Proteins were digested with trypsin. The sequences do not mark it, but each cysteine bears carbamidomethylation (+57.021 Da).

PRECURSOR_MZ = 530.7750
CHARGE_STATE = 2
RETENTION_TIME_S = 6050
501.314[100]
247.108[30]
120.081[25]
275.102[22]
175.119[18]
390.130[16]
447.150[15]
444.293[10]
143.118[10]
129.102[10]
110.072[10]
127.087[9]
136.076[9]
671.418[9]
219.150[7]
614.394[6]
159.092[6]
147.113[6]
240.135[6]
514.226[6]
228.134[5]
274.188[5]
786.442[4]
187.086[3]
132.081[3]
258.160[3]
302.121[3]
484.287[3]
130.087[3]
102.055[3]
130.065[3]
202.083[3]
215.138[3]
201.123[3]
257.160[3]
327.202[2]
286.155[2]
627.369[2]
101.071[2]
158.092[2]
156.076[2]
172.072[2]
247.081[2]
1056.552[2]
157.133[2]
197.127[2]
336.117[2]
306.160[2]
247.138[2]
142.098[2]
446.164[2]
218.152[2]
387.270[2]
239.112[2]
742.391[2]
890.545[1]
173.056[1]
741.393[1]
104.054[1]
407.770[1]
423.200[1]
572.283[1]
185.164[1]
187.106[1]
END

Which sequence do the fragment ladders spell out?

In neutral form, the 2+ precursor at m/z 530.7750 has a mass of 1059.535 Da.

Series: y; read from: C-terminus; start: water plus a proton (19.018):
y1 175.119: +156.101 = R
y2 274.188: +99.069 = V
y3 387.270: +113.082 = L/I
y4 444.293: +57.023 = G
y5 501.314: +57.021 = G
y6 614.394: +113.080 = L/I
y7 671.418: +57.024 = G
y8 786.442: +115.024 = D
Taking the last y ion from MH+ leaves 274.10 = maybe H + H

b series | from N-terminus | start H+ (1.007):
b 275.102: +274.095 = a stretch that the mass alone does not identify
b 390.130: +115.028 = D
b 447.150: +57.020 = G

Result: <gap 274.095>DGLGGLVR, incomplete where a mass is shown. Each L may be isoleucine.

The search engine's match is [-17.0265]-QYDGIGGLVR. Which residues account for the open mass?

274.095: [-17.0265]-QY, 274.095 by calculation
Calculated mass 1059.535 Da; observed 1059.535 Da.

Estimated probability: 99%
Ion assignments:
501.31  y5
247.11  a2
275.10  b2
175.12  y1
390.13  b3
447.15  b4
444.29  y4
136.08  imm Y
671.42  y7
614.39  y6
228.13  GIG internal
274.19  y2
786.44  y8
484.29  y5-NH3
257.16  y2-NH3
327.20  GGLV internal
101.07  imm Q
158.09  y1-NH3
336.12  YDG internal
387.27  y3
173.06  DG internal